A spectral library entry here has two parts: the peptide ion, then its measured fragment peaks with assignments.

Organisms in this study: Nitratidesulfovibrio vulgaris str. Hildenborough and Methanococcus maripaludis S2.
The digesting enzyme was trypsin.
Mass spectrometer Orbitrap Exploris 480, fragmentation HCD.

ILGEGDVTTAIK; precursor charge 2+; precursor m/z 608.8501
102.055 <108> (Imm-E)
110.072 <66>
120.081 <178>
129.103 <278> (y1-H2O)
136.076 <56>
143.118 <126>
147.113 <60> (y1)
157.134 <43>
171.113 <137>
173.129 <95>
175.120 <143>
187.072 <44>
199.181 <592> (a2)
201.125 <50>
227.176 <185> (b2)
228.135 <40>
284.199 <67> (b3)
286.141 <57>
432.286 <53> (y4)
459.274 <52>
482.273 <60>
491.278 <42>
503.795 <44>
517.274 <60>
533.334 <89> (y5)
553.320 <48>
574.299 <64>
602.314 <42>
616.315 <39>
620.322 <66>
630.361 <78>
632.402 <63> (y6)
647.356 <73>
654.336 <113>
658.332 <39>
687.386 <66>
688.386 <80>
706.869 <51>
713.312 <45>
713.853 <39>
717.392 <379>
731.322 <41>
744.355 <42>
745.355 <64>
746.422 <52>
747.429 <60> (y7)
763.412 <40>
767.420 <59>
769.365 <43>
798.932 <38>
804.449 <230> (y8)
826.399 <49>
830.477 <137>
844.412 <52>
931.524 <108>
933.493 <83> (y9)
972.515 <38>
980.539 <89>
990.515 <1000> (y10)
1007.452 <44>
1017.515 <124>
1046.553 <212>
1103.599 <179> (y11)
1117.590 <102>
Posterior probability: 0.99

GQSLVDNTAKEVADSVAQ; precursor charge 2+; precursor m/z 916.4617
129.103 <115>
130.050 <196> (y1-NH3)
147.077 <645> (y1)
186.088 <146> (b2)
201.088 <199> (y2-NH3)
201.124 <54> (internal SL)
218.114 <1000> (y2)
255.110 <142> (b3-H2O)
256.093 <99> (b3-NH3)
273.121 <195> (b3)
317.185 <64> (y3)
327.168 <56>
340.199 <59>
355.163 <89>
368.195 <217> (b4-H2O)
373.174 <118> (internal VADS)
386.204 <125> (b4)
404.215 <66> (y4)
444.209 <69>
467.263 <57> (b5-H2O)
485.276 <125> (b5)
543.278 <54>
572.285 <169> (b11 2+)
590.281 <77> (y6)
607.823 <145>
613.307 <70> (b12-NH3 2+)
621.822 <123> (b12 2+)
648.837 <54>
657.342 <106> (b13 2+)
705.852 <54> (b14-H2O 2+)
714.856 <136> (b14 2+)
740.359 <97>
749.365 <297> (b15-H2O 2+)
758.372 <309> (b15 2+)
784.901 <57>
798.904 <56> (b16-H2O 2+)
800.416 <75>
815.392 <82> (b8)
829.410 <106>
886.429 <72> (b9)
944.433 <86>
946.486 <74> (y9)
1013.460 <57>
1014.522 <61> (b10)
1017.528 <58> (y10)
1031.465 <73>
1043.511 <74>
1112.533 <91>
1130.533 <97>
1143.569 <231> (b11)
1174.547 <67>
1201.581 <56>
1232.649 <54>
1242.637 <341> (b12)
1313.674 <166> (b13)
1330.634 <57>
1347.651 <183> (y13)
1428.695 <167> (b14)
1446.721 <91> (y14)
1497.725 <94> (b15-H2O)
1515.739 <117> (b15)
1596.787 <84> (b16-H2O)
1614.804 <168> (b16)
1685.827 <64> (b17)
Posterior probability: 0.99

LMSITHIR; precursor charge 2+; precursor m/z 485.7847
104.053 <40> (Imm-M)
110.072 <10> (Imm-H)
124.113 <12>
129.103 <14>
136.076 <11>
157.134 <18>
169.134 <385>
173.129 <51> (internal SI-CO)
175.120 <61> (y1)
185.129 <13>
191.086 <11> (internal MS-CO)
197.129 <13>
201.125 <14> (internal SI)
217.138 <372> (a2)
219.081 <21> (internal MS)
228.107 <14>
245.133 <102> (b2)
260.198 <13>
263.660 <28> (y4 2+)
288.204 <30> (y2)
314.155 <49> (b3-H2O)
320.202 <20> (y5 2+)
332.166 <58> (b3)
352.199 <11> (internal ITH)
354.712 <36> (y6-H2O 2+)
363.718 <84> (y6 2+)
408.238 <13> (y3-NH3)
420.234 <17> (y7-H2O 2+)
425.264 <74> (y3)
429.239 <94> (y7 2+)
439.230 <19> (internal SITH)
476.778 <22> (p-H2O 2+)
509.289 <15> (y4-NH3)
526.312 <271> (y4)
543.353 <10>
552.318 <14>
639.396 <146> (y5)
708.421 <26> (y6-H2O)
709.406 <51> (y6-NH3)
726.429 <1000> (y6)
786.477 <29>
839.464 <21> (y7-H2O)
840.451 <18> (y7-NH3)
857.471 <245> (y7)
Posterior probability: 0.99